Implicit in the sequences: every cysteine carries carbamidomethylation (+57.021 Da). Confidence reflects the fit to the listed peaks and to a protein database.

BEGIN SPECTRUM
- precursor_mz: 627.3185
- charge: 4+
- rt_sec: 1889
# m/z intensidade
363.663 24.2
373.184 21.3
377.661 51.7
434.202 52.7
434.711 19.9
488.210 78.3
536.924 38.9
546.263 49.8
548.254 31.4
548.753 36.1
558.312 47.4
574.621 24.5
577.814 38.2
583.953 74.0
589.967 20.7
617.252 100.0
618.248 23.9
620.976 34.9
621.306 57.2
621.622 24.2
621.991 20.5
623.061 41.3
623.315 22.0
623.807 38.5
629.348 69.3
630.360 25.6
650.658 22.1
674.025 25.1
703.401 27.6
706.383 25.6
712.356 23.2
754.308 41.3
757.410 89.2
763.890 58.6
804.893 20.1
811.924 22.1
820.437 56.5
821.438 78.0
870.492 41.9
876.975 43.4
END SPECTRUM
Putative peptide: RTDDEHLLDKEFHLQAFVHR [very strong, 99%]
Calculated mass: 2505.2513 Da
Precursor mass error: -2.6 ppm
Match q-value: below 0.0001
Neutral mass: 2505.245 Da
Stretches of unproven order: R1-D3, K10-E11, F12-H13, F17-R20
Assigned peaks: 373.184 is b3, 377.661 is b6(2+), 434.202 is b7(2+), 488.210 is b4, 546.263 is b13(3+), 548.254 is b9(2+), 548.753 is b9(2+)+i, 558.312 is y4, 577.814 is y9(2+), 583.953 is b14(3+), 617.252 is b5, 623.061 is precursor-17(4+), 623.315 is precursor-17(4+)+i, 629.348 is y5, 706.383 is y11(2+), 754.308 is b6, 757.410 is y6, 763.890 is y12(2+), 811.924 is y13-17(2+), 820.437 is y13(2+), 870.492 is y7, 876.975 is y14(2+)

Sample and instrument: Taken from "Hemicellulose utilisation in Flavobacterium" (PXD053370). Organism of origin: Flavobacterium sp. F52. Experimental condition: strain: DSM2064 (UW101); material: whole cells; medium: minimal A medium with glucose. Proteins were cut into peptides with trypsin. MS instrument: Orbitrap Fusion.